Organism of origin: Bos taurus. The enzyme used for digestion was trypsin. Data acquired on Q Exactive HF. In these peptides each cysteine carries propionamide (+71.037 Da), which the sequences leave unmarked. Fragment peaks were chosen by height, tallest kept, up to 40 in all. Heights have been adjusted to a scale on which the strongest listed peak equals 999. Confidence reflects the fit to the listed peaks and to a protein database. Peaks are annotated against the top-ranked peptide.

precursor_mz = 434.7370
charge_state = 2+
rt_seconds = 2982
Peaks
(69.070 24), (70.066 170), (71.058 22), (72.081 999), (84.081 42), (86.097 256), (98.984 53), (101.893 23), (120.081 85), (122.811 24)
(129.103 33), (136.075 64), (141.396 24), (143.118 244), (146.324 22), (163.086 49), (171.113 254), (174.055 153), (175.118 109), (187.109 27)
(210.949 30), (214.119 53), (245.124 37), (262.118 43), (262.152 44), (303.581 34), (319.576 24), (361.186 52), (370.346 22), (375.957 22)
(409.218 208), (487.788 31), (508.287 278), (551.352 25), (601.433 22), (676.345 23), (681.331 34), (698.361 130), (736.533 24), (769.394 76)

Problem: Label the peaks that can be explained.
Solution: 72.081 (imm V) | 508.287 (y4) | 171.113 (b2) | 143.118 (a2) | 409.218 (y3) | 698.361 (y5) | 175.118 (y1) | 120.081 (imm F) | 769.394 (y6) | 361.186 (b3) | 262.152 (y2) | 262.118 (int(AW(+3.99))) | 245.124 (y2-NH3) | 681.331 (y5-NH3) | 676.345 (b6-H2O)

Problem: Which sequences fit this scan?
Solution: VAW(+3.99)VFSR
Certainty: highly likely, 90%